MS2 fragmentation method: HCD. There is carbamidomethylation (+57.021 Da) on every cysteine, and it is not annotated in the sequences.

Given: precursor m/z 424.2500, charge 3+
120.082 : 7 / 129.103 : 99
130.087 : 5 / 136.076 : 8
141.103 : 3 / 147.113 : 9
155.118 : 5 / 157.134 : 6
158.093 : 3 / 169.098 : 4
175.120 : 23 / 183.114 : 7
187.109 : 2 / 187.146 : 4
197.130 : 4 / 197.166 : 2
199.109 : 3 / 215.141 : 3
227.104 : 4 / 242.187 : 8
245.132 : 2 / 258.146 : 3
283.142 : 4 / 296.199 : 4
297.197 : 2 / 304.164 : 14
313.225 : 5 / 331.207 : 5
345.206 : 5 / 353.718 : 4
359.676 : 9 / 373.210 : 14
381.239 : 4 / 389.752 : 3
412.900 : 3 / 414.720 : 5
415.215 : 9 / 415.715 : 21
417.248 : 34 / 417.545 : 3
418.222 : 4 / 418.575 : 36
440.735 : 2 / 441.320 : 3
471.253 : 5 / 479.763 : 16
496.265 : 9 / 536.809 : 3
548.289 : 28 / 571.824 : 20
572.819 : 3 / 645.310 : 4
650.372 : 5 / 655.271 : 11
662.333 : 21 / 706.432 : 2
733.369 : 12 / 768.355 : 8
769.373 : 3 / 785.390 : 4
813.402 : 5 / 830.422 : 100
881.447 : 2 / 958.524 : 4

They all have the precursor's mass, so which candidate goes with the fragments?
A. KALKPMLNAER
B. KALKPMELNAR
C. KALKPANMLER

The answer is KALKPANMLER, option C. Matched ions (b and y): 10 for A, 9 for B and 13 for C.

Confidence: 99%
Identified fragments: 175.12 is y1, 304.16 is y2, 417.25 is y3, 548.29 is y4, 662.33 is y5, 733.37 is y6, 830.42 is y7, 415.72 is y7^2, 958.52 is y8, 479.76 is y8^2, 571.82 is y10^2, 313.23 is b3, 441.32 is b4, 158.09 is y1-17, 645.31 is y5-17, 813.40 is y7-17, 471.25 is y8-17^2, 183.11 is b2-17, 296.20 is b3-17, 706.43 is b7-17, 353.72 is b7-17^2, 418.58 is parent-17^3, 141.10 is PA-28 internal, 169.10 is PA internal, 242.19 is LK internal, 245.13 is ML internal, 283.14 is PAN internal